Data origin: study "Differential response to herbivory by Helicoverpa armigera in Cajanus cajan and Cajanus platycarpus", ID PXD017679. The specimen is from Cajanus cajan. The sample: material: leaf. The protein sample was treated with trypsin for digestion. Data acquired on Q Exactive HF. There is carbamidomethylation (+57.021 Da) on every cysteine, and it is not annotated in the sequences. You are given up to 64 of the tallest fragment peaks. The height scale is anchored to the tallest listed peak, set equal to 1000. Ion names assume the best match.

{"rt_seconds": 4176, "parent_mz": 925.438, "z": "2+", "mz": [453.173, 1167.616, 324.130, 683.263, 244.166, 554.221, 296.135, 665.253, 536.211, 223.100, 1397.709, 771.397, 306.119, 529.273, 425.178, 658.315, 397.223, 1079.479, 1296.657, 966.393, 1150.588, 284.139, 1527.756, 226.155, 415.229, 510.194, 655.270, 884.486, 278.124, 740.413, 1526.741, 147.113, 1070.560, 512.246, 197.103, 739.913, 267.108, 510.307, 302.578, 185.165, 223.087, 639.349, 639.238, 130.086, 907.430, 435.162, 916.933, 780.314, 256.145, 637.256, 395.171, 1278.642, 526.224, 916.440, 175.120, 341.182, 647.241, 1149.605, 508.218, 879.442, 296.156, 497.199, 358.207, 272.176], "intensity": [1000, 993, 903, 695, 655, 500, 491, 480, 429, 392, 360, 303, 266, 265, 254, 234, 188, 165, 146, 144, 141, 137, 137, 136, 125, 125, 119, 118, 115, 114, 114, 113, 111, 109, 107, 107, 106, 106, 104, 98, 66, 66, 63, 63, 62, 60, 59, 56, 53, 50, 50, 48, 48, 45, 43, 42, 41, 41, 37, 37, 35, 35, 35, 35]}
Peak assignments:
m/z 147.113: y1
m/z 244.166: y2
m/z 358.207: y3
m/z 415.229: y4
m/z 529.273: y5
m/z 658.315: y6
m/z 771.397: y7
m/z 884.486: y8
m/z 1070.560: y9
m/z 1167.616: y10
m/z 1296.657: y11
m/z 1397.709: y12
m/z 1526.741: y13
m/z 324.130: b3
m/z 453.173: b4
m/z 554.221: b5
m/z 683.263: b6
m/z 780.314: b7
m/z 966.393: b8
m/z 1079.479: b9
m/z 130.086: y1-NH3
m/z 226.155: y2-H2O
m/z 341.182: y3-NH3
m/z 512.246: y5-NH3
m/z 1149.605: y10-H2O
m/z 1150.588: y10-NH3
m/z 1278.642: y11-H2O
m/z 306.119: b3-H2O
m/z 435.162: b4-H2O
m/z 536.211: b5-H2O
m/z 665.253: b6-H2O
m/z 296.135: a3
m/z 425.178: a4
m/z 526.224: a5
m/z 655.270: a6
m/z 916.440: precursor-H2O^2
m/z 916.933: precursor-NH3^2
m/z 256.145: internal-PW-CO
m/z 267.108: internal-HE
m/z 284.139: internal-PW
m/z 397.223: internal-PWL
m/z 497.199: internal-HETE
m/z 510.307: internal-PWLL
m/z 639.349: internal-PWLLE
m/z 1527.756: y13 M+1
Top candidate: [Acetyl]-GSHETEPWLLENGNPK - very strong
Mods: acetylation on the N-terminus | Share of listed intensity explained: 86% | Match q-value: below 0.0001